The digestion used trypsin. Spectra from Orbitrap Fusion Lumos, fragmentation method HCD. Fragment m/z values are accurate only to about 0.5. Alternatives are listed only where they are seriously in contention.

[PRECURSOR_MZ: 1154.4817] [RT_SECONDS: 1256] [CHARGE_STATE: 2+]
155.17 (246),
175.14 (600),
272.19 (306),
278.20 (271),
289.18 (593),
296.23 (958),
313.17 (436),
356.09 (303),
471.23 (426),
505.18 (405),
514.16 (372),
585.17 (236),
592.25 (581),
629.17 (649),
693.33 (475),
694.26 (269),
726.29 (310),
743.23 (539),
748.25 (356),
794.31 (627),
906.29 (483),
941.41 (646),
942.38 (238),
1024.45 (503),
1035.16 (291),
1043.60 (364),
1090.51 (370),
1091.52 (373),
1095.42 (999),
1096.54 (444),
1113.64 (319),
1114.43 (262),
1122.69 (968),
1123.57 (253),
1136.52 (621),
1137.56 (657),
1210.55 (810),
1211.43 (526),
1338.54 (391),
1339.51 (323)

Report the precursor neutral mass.
2306.949 Da; that is (m/z − 1.00728) times 2.

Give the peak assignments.
175.14 y1, 278.20 b3-H2O, 289.18 y2, 296.23 b3, 505.18 y4, 514.16 b4, 592.25 y5, 629.17 b5, 693.33 y6, 694.26 y6 iso1, 726.29 b6-NH3, 743.23 b6, 794.31 y7, 906.29 b7, 941.41 y8, 942.38 y8 iso1

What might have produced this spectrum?
TGHW(+31.99)DNYKDAM(+15.99)FTTSSENR
Confidence in the match: 90%

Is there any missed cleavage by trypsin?
1, namely after K8.

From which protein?
Threonine--tRNA ligase (thrS, Q8XE27), residues 307 to 325.

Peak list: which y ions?
y1, y2, y4, y5, y6, y7 and y8.